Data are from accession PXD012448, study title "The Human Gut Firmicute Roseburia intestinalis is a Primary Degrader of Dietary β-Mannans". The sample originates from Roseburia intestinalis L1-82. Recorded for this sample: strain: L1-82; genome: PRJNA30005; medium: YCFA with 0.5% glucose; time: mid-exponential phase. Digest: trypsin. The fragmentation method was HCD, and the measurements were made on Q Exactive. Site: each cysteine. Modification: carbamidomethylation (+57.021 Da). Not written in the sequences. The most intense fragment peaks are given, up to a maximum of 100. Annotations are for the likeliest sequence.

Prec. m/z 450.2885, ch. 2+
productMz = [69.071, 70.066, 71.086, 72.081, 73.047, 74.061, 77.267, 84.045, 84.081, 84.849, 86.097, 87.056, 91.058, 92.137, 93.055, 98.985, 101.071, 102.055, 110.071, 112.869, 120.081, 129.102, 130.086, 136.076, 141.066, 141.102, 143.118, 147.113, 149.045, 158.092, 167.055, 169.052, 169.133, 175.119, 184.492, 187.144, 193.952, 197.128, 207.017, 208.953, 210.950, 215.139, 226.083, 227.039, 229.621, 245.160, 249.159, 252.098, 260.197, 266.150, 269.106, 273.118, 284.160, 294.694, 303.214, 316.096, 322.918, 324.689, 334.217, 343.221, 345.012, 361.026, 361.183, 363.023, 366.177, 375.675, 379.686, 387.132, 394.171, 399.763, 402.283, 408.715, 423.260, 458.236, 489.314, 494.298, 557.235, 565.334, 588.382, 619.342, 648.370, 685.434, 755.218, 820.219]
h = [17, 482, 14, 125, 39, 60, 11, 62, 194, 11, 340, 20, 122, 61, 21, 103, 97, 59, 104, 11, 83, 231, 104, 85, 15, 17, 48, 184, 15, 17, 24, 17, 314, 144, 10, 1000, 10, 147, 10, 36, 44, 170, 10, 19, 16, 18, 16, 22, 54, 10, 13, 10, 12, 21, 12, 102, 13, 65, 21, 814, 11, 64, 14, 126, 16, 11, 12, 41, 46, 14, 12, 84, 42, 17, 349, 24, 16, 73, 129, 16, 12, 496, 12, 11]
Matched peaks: 70.066 = imm. P | 72.081 = imm. V | 74.061 = a1 | 84.081 = imm. K-NH3 | 86.097 = imm. L/I | 158.092 = y1-NH3 | 175.119 = y1 | 187.144 = a2 | 197.128 = b2-H2O | 215.139 = b2 | 245.160 = y4++ | 266.150 = int PVS-H2O | 284.160 = int PVS | 294.694 = y5++ | 303.214 = y2 | 334.217 = y6-H2O++ | 343.221 = y6++ | 399.763 = y7++ | 402.283 = y3 | 489.314 = y4 | 588.382 = y5 | 685.434 = y6
Proposed peptides:
- TLPVSVKR - 99%
Modified residues: none
Mass error: +2.7 ppm
Matched intensity: 61%
Bonds covered: 7 of 7
Protein: Pyridoxal 5'-phosphate synthase subunit PdxT (pdxT, C7GBJ8)
Location: 141-148
Neutral mass: 898.562 Da
Order not shown by the fragments: none